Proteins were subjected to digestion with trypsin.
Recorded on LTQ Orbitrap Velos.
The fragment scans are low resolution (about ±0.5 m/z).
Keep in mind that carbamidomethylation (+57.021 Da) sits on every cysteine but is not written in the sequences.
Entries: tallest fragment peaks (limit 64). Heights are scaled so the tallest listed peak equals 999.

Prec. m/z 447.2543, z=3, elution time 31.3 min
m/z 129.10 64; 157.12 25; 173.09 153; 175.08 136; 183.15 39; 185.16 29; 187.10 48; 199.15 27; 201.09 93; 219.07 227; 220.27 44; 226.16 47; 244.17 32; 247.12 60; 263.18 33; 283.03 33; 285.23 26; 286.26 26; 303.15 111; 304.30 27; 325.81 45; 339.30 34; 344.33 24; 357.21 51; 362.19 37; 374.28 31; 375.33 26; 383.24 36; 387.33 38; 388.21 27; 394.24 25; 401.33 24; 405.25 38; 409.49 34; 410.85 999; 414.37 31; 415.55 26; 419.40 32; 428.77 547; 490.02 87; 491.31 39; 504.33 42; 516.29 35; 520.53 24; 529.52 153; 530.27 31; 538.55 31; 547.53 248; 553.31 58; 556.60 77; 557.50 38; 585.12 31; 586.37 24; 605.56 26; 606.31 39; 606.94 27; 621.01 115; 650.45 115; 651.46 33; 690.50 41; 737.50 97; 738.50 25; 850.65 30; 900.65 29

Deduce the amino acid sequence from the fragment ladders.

For precursor m/z 447.2543 and charge 3+: neutral mass 1338.741 Da.

y series, read from the C-terminus, beginning at water plus a proton (19.018):
y1 175.08: +156.06 = R
y2 303.15: +128.07 = K/Q
y4 553.31: +250.16 = possibly H + L/I, or S + Y
y5 650.45: +97.14 = P
y6 737.50: +87.05 = S
How far from the last y ion to MH+? 602.25 = an unresolved gap

b series (read from the N-terminus; start 1.007, a proton):
b2 247.12: +246.11 = possibly D + M, or F + V, or M(+15.99) + V
b3 362.19: +115.07 = D
b(n) 690.50: +328.31 = an unresolved gap
b(n) 900.65: +210.15 = possibly L/I + P
Remaining mass between the last b ion and MH+ - H2O: 421.09 = an unresolved gap

Across the two ladders, b 362.19 to the complement of y 737.50: 241.07 = possibly K/Q + L/I
Across the two ladders, b 900.65 to the complement of y 553.31: 113.20 = L/I
Across the two ladders, b 900.65 to the complement of y 303.15: 136.96 = H

Combined: [246.11 Da]D[241.07 Da]SPLH(K/Q)R. These steps give only the mass of each gap. I and L are not distinguished.

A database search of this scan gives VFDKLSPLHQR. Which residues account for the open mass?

- VF: calculated 246.137, observed 246.11
- KL: calculated 241.179, observed 241.07
Total: 1338.741 Da calculated, 1338.741 Da from the precursor.

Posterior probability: 0.99
Ions assigned: 175.08 y1 | 303.15 y2 | 553.31 y4 | 650.45 y5 | 325.81 y5++ | 737.50 y6 | 490.02 y8++ | 547.53 y9++ | 621.01 y10++ | 247.12 b2 | 362.19 b3 | 690.50 b6 | 394.24 b7++ | 900.65 b8 | 219.07 a2 | 651.46 y5 13C | 738.50 y6 13C